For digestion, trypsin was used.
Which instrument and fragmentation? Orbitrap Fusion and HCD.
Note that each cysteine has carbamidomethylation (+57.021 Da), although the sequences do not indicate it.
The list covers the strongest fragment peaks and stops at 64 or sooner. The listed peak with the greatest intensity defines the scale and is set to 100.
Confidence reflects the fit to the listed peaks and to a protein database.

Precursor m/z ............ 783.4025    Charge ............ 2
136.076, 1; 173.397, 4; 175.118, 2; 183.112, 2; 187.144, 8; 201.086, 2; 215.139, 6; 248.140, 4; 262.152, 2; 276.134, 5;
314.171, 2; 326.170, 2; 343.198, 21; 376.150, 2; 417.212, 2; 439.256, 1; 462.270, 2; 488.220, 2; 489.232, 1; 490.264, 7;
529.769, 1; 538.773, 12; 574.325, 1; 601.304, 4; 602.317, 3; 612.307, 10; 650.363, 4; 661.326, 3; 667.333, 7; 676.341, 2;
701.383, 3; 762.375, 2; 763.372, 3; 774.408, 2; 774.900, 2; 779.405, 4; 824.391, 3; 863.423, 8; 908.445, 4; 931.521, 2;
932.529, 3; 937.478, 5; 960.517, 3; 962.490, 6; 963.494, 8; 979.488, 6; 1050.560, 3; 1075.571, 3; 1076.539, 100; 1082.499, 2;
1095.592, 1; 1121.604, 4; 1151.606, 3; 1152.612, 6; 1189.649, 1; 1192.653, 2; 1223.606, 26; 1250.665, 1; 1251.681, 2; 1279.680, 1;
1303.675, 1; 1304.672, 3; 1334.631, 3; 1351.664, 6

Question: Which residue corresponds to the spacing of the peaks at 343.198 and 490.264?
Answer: The residue mass of phenylalanine (F) is 147.068, which matches the gap of 147.066.

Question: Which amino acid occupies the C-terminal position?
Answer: Arginine (R).

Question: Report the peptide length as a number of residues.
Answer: Residues: 14.

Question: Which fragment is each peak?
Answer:
y10	1076.539
y11	1223.606
b3	343.198
y10 2+	538.773
y11 2+	612.307
a2	187.144
y12-H2O 2+	667.333
b4	490.264
y12	1351.664
y9	979.488
b2	215.139
internal QF	276.134
y7	779.405
y8	908.445
y6	650.363
internal QF-CO	248.140
y12-NH3	1334.631
y7-NH3	762.375
y12 2+	676.341
internal AE	201.086
a4	462.270
b3-NH3	326.170
y1	175.118
y10-H2O 2+	529.769

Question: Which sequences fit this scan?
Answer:
  TLQFPAEESFAAVR, high, 99%
Likely interfering peptide: SAESAAIIYQWAEK, 2+, precursor 783.89. Ions: y5 661.326, y6 824.391, y7 937.478, y8 1050.560, y9 1121.604